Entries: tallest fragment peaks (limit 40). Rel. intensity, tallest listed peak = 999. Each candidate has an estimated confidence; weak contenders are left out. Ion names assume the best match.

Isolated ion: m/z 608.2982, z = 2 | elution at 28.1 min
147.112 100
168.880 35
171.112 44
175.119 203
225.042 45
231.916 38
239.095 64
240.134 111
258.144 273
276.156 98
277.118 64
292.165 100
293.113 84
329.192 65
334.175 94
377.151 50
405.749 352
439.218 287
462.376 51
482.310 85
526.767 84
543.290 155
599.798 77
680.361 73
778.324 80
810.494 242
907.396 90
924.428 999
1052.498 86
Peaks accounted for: y1+ +K 147.112 | y2+ +E 276.156 | y5+ +FEK 680.361 | y7+ +DE 924.428 | y8++ +K 526.767 | b2+ +YK 292.165 | y2-H2O+ 258.144 | y7-NH3+ 907.396 | int EF 277.118
Possible sequences:
1. YKDEFEKEK [secure]
Monoisotopic mass: 1214.5819 Da | Precursor error: -0.1 ppm | Explained intensity: 46% | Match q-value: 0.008 | Observed mass: 1214.582 Da | Order not fixed by the main ion series: D3-E4, F5-K7

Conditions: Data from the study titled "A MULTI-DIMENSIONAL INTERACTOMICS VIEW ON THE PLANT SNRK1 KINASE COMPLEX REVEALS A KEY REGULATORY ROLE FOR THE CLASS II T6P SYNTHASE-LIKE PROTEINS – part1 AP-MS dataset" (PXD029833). Taxonomy: Arabidopsis thaliana. enzyme=trypsin.